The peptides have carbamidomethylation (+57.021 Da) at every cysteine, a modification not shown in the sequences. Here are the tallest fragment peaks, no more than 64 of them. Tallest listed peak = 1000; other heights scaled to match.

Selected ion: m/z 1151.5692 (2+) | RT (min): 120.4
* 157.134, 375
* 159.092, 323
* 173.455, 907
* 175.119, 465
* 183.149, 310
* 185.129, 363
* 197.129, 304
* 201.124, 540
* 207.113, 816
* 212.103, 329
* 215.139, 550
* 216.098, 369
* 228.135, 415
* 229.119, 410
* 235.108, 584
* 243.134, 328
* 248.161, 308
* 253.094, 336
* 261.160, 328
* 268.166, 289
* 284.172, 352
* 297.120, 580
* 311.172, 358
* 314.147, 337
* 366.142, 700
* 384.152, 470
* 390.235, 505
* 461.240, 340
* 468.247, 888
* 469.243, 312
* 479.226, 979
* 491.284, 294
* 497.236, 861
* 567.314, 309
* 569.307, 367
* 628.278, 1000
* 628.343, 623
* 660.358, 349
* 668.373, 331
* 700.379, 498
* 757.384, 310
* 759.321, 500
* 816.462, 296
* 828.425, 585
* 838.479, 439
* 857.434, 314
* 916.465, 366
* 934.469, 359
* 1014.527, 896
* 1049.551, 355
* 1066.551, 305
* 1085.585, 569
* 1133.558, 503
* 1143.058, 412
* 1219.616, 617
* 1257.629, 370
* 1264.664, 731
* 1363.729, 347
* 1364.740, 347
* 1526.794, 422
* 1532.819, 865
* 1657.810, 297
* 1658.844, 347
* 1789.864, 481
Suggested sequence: QGQSLMMYVIHSVAEHTTAAK
Certainty: almost certain, 99%
Mods: none | Intensity explained: 34% | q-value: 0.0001 | Source protein: FAD dependent oxidoreductase (fixC, D5REM2) | Organism: Fusobacterium nucleatum | Observed mass: 2301.124 Da | Residues whose order the peaks leave open: Q1-Q3, S4-M7, I10-H11, S12-V13, T18-K21
Fragment ions:
* 157.134, 375 = ?
* 159.092, 323 = ?
* 173.455, 907 = ?
* 175.119, 465 = ?
* 183.149, 310 = ?
* 185.129, 363 = ?
* 197.129, 304 = ?
* 201.124, 540 = y2-NH3
* 207.113, 816 = ?
* 212.103, 329 = ?
* 215.139, 550 = ?
* 216.098, 369 = ?
* 228.135, 415 = ?
* 229.119, 410 = ?
* 235.108, 584 = ?
* 243.134, 328 = ?
* 248.161, 308 = ?
* 253.094, 336 = ?
* 261.160, 328 = ?
* 268.166, 289 = ?
* 284.172, 352 = ?
* 297.120, 580 = b3-NH3
* 311.172, 358 = ?
* 314.147, 337 = b3
* 366.142, 700 = ?
* 384.152, 470 = b4-NH3
* 390.235, 505 = y4
* 461.240, 340 = ?
* 468.247, 888 = ?
* 469.243, 312 = ?
* 479.226, 979 = ?
* 491.284, 294 = y5
* 497.236, 861 = b5-NH3
* 567.314, 309 = ?
* 569.307, 367 = ?
* 628.278, 1000 = b6-NH3
* 628.343, 623 = y6
* 660.358, 349 = ?
* 668.373, 331 = ?
* 700.379, 498 = ?
* 757.384, 310 = y7
* 759.321, 500 = b7-NH3
* 816.462, 296 = ?
* 828.425, 585 = y8
* 838.479, 439 = ?
* 857.434, 314 = ?
* 916.465, 366 = ?
* 934.469, 359 = ?
* 1014.527, 896 = y10
* 1049.551, 355 = ?
* 1066.551, 305 = ?
* 1085.585, 569 = ?
* 1133.558, 503 = b10-H2O
* 1143.058, 412 = parent-NH3^2+
* 1219.616, 617 = ?
* 1257.629, 370 = ?
* 1264.664, 731 = y12
* 1363.729, 347 = y13
* 1364.740, 347 = y13 isotope
* 1526.794, 422 = y14
* 1532.819, 865 = ?
* 1657.810, 297 = ?
* 1658.844, 347 = ?
* 1789.864, 481 = ?

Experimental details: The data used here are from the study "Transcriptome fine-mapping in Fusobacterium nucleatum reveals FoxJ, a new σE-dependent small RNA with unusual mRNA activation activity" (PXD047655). This sample is of Fusobacterium nucleatum subsp. nucleatum ATCC 23726 origin. Sample details: strain: ATCC 23726; material: cells; genome: NZ_CP028109.1. enzyme=trypsin. How were the spectra acquired? On Orbitrap Fusion, using HCD.